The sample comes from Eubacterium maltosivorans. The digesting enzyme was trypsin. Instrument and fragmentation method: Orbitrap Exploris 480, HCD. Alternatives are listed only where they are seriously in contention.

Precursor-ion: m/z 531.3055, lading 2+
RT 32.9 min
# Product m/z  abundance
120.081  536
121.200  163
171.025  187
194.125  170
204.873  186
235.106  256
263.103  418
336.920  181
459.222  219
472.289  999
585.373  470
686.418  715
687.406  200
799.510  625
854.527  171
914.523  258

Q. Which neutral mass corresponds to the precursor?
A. From (m/z − 1.00728) × 2 we get 1060.596 Da.

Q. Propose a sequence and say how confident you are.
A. FDLTLPLSR
Match probability: 0.99
Runners-up: -

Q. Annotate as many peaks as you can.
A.
120.081	imm. F
235.106	a2
263.103	b2
459.222	b4-H2O
472.289	y4
585.373	y5
686.418	y6
799.510	y7
914.523	y8